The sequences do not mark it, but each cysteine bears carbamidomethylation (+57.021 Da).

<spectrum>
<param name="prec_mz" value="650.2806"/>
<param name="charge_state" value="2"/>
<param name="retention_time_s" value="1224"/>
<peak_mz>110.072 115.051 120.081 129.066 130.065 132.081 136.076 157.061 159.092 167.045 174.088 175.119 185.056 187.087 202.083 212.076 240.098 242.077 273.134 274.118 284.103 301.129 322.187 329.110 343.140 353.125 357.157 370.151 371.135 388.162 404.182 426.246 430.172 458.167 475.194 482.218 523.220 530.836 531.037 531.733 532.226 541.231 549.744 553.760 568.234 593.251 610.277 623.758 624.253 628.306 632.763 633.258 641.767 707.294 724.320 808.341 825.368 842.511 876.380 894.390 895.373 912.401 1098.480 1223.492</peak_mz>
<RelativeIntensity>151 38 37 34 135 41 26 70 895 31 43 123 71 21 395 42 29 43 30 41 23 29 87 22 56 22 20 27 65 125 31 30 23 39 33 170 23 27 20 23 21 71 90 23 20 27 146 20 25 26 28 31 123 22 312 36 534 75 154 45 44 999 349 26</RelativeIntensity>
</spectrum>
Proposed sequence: SNWSTNQCFR
Confidence: 0.99
PTMs: only the fixed ones; Formula: C54H78N18O18S; Precursor error: +0.3 ppm; Matched intensity: 78%; Bonds covered: 8 of 9; Protein: Protein SCAF11 (SCAF11, Q99590); Measured neutral mass: 1298.547 Da
Labelled peaks: 912.401: y7; 159.092: immonium W; 825.368: y6; 202.083: b2; 1098.480: y8; 724.320: y5; 482.218: y3; 610.277: y4; 388.162: b3; 641.767: prec-NH3^2; 175.119: y1; 549.744: y8^2; 322.187: y2; 185.056: b2-NH3; 541.231: y8-NH3^2; 371.135: b3-NH3; 894.390: y7-H2O; 895.373: y7-NH3; 174.088: a2; 274.118: internal-WS; 458.167: b4-NH3; 120.081: immonium F; 808.341: y6-NH3; 475.194: b4; 404.182: y6-H2O^2; 273.134: internal-NW-CO; 301.129: internal-NW; 593.251: y4-NH3; 370.151: b3-H2O; 707.294: y5-NH3

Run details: Sample from Homo sapiens. Sample conditions: strain: U2OS; material: cells; method: Q Exactive HF; fraction: F5. Proteolysis was carried out with trypsin. MS/MS fragmentation: HCD.